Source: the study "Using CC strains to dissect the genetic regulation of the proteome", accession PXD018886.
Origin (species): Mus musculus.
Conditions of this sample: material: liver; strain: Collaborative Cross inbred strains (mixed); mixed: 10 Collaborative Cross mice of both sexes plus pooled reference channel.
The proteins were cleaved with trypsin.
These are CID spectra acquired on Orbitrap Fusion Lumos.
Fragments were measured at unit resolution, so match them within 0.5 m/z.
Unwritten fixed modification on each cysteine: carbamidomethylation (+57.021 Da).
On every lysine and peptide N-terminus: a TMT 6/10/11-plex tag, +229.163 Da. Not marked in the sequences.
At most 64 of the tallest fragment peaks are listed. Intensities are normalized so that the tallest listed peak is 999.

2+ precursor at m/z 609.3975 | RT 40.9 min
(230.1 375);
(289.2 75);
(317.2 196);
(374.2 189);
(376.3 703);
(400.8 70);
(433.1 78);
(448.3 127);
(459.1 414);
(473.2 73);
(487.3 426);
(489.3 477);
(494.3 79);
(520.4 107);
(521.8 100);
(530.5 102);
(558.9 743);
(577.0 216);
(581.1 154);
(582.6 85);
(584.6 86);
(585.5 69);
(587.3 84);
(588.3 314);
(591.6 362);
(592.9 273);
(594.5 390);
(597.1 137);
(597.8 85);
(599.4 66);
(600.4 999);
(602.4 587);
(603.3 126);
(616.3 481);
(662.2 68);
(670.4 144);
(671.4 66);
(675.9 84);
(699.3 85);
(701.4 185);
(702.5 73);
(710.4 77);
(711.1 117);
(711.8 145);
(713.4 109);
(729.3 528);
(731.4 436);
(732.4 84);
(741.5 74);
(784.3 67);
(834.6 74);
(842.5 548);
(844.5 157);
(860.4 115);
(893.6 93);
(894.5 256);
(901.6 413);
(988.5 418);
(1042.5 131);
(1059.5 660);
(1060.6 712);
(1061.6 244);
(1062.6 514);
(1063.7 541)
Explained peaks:
289.2	a1
317.2	b1
374.2	b2
376.3	y1
487.3	b3
489.3	y2
599.4	b4-NH3
600.4	precursor-H2O++
602.4	y3
603.3	y3 isotope
616.3	b4
729.3	b5
731.4	y4
732.4	y4 isotope
842.5	b6
844.5	y5
901.6	y6
Top candidate: SGLELLK
How sure: confident
Modifications: only the fixed ones | Calculated monoisotopic mass: 1216.7797 Da | Share of listed intensity explained: 40% | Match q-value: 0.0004 | From protein: Sister chromatid cohesion protein PDS5 homolog A (Pds5a, Q6A026) | Neutral mass: 1216.780 Da | Residues the ladder does not order: none